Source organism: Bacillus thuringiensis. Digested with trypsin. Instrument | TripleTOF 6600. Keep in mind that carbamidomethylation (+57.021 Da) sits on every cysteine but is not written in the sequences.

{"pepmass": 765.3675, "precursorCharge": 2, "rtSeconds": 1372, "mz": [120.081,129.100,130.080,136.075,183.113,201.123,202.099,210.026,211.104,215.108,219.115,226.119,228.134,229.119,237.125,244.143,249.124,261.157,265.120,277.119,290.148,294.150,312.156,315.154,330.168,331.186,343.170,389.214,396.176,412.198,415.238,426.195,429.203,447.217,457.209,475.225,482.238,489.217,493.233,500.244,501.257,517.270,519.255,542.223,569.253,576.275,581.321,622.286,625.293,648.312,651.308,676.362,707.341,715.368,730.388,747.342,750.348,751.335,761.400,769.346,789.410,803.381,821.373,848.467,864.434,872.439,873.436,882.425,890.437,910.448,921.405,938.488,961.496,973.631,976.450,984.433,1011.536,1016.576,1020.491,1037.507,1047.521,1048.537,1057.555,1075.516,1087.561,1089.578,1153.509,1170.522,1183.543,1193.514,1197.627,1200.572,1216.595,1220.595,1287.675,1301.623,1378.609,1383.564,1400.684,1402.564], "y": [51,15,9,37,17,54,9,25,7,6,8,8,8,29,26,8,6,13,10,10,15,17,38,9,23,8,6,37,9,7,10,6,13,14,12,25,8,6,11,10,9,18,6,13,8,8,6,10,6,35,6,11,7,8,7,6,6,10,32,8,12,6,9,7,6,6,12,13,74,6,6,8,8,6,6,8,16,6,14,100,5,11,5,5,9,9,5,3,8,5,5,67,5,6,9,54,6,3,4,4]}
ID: EVTYFELMQGANK, firm
Modifications: none | Chemical formula: C68H104N16O22S | Calculated mass: 1528.7232 Da | Share of listed intensity explained: 60% | Backbone bonds with an ion: 10 of 12 | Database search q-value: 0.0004 | Measured neutral mass: 1528.720 Da
Peak labels: 261.157 y2, 389.214 y4, 517.270 y5, 648.312 y6, 761.400 y7, 890.437 y8, 1037.507 y9, 519.255 y9^2, 1200.572 y10, 1301.623 y11, 651.308 y11^2, 1400.684 y12, 229.119 b2, 330.168 b3, 493.233 b4, 769.346 b6, 882.425 b7, 500.244 y5-NH3, 872.439 y8-H2O, 1020.491 y9-NH3, 1183.543 y10-NH3, 211.104 b2-H2O, 312.156 b3-H2O, 475.225 b4-H2O, 622.286 b5-H2O, 751.335 b6-H2O, 201.123 a2, 237.125 internal TY-CO, 249.124 internal FE-CO, 265.120 internal TY, 277.119 internal FE, 120.081 F immonium, 136.075 Y immonium